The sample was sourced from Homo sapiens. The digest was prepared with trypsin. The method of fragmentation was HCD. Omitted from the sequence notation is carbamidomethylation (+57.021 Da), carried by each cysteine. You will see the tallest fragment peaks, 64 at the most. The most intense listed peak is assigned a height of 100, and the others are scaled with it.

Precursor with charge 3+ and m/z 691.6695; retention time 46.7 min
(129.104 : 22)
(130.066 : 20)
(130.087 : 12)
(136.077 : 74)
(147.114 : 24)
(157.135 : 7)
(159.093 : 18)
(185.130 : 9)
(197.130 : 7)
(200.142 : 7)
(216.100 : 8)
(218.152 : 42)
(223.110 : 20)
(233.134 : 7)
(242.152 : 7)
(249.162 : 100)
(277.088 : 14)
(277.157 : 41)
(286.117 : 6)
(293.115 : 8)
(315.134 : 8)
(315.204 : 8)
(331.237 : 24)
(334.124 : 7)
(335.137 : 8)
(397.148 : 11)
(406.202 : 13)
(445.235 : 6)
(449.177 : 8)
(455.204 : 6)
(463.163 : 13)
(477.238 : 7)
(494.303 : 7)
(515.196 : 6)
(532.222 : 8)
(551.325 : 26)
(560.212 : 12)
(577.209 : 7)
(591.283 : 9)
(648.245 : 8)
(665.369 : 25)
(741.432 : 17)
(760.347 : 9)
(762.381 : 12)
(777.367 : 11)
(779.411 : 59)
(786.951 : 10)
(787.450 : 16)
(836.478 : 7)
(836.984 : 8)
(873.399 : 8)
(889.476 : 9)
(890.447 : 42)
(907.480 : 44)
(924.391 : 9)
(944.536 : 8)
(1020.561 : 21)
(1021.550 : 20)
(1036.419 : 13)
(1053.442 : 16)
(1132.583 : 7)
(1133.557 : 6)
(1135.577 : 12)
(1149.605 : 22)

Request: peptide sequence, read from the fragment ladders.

From precursor m/z 691.6695 and charge 3+, the neutral mass comes to 2071.987 Da.

y ladder, read from the C-terminal end, beginning with water plus a proton (19.018):
y1 147.114: +128.096 = K
y2 218.152: +71.038 = A
y3 331.237: +113.085 = L/I
y4 494.303: +163.066 = Y
y5 551.325: +57.022 = G
y6 665.369: +114.044 = N
y7 779.411: +114.042 = N
y8 907.480: +128.069 = Q
y9 1020.561: +113.081 = L/I
y10 1149.605: +129.044 = E
The gap from the last y ion to the whole peptide (MH+) is 923.39, which corresponds to residues not identified by this step

b ladder, read from the N-terminal end, beginning with a proton (1.007):
b2 277.157: +276.150 = perhaps L/I + Y (order unknown)
b3 406.202: +129.045 = E
b4 477.238: +71.036 = A
b5 591.283: +114.045 = N
b6 777.367: +186.084 = W
b7 924.391: +147.024 = M(+15.99)
b8 1053.442: +129.051 = E

These steps get as far as [276.150 Da]EANWM(ox)ELQNNGYLAK, leaving the gaps open. L is written for L/I.

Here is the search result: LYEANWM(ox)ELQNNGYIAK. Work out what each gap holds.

The gap of 276.150 is LY, calculated 276.147.
Whole peptide: calculated 2071.967 Da, measured 2071.987.

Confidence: 99%
Peak labels:
- 129.10: y(1)-18
- 130.09: y(1)-17
- 136.08: imm. Y
- 147.11: y(1)
- 157.14: IA-28 internal
- 159.09: imm. W
- 185.13: IA internal
- 200.14: y(2)-18
- 218.15: y(2)
- 242.15: LQ internal
- 249.16: a(2)
- 277.09: M(ox)E internal
- 277.16: b(2)
- 286.12: NNG internal
- 293.12: YE internal
- 315.13: EAN internal
- 331.24: y(3)
- 334.12: WM(ox) internal
- 335.14: NGY internal
- 406.20: b(3)
- 477.24: b(4)
- 494.30: y(4)
- 551.33: y(5)
- 591.28: b(5)
- 665.37: y(6)
- 760.35: b(6)-17
- 762.38: y(7)-17
- 777.37: b(6)
- 779.41: y(7)
- 890.45: y(8)-17
- 907.48: y(8)
- 924.39: b(7)
- 1020.56: y(9)
- 1036.42: b(8)-17
- 1053.44: b(8)
- 1132.58: y(10)-17
- 1149.61: y(10)